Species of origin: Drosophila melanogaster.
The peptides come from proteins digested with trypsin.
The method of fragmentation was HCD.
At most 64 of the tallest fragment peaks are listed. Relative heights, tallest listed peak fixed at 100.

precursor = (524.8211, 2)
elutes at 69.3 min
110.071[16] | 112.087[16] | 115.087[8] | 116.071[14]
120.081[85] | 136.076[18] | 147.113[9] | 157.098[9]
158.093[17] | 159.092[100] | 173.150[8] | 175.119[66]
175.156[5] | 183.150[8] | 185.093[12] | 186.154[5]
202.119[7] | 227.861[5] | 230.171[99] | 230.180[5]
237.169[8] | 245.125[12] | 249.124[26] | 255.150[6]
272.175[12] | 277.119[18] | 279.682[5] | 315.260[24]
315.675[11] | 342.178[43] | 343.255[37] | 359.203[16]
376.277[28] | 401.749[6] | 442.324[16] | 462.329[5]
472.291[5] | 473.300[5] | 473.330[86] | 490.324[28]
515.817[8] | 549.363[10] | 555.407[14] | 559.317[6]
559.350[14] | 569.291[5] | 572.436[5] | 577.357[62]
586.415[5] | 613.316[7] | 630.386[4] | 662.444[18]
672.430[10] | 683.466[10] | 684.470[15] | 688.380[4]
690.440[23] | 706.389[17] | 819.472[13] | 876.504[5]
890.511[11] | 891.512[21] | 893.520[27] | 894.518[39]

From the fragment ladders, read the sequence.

Precursor record: m/z 524.8211 | charge 2+ | neutral mass 1047.628 Da.

y ions in order from the C-terminus, measured from water plus a proton (19.018):
y1 175.119: +156.101 = R
y3 359.203: +184.084 = a gap consistent with P + S
y4 472.291: +113.088 = L/I
y5 559.317: +87.026 = S
y6 706.389: +147.072 = F
From the end of the y ladder to the whole peptide (MH+): 342.25 = L/I with the terminal +229.16

b ions: N-terminus first, starting mass one proton (1.007):
b1 343.255: +342.248 = L/I with the terminal +229.16
b2 490.324: +147.069 = F
b3 577.357: +87.033 = S
b4 690.440: +113.083 = L/I
Final b -> MH+ less water: 340.18 = an unassigned stretch

What the steps support is [TMT6plex]-LFSL[184.084 Da]R; they leave the rest open. Leu and Ile weigh the same, so both are written L.

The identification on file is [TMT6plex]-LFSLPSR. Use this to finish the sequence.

184.084: PS, 184.085 by calculation
Calculated mass 1047.628 Da; observed 1047.628 Da.

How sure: near certain
What each peak is: 112.087 (immonium R-NH3), 120.081 (immonium F), 158.093 (y1-NH3+), 175.119 (y1+), 230.171 (intact tag), 245.125 (y2-NH3+), 315.260 (a1+), 342.178 (y3-NH3+), 343.255 (b1+), 359.203 (y3+), 462.329 (a2+), 472.291 (y4+), 490.324 (b2+), 515.817 (precursor-H2O++), 549.363 (a3+), 559.317 (y5+), 559.350 (b3-H2O+), 577.357 (b3+), 662.444 (a4+), 672.430 (b4-H2O+), 688.380 (y6-H2O+), 690.440 (b4+), 706.389 (y6+)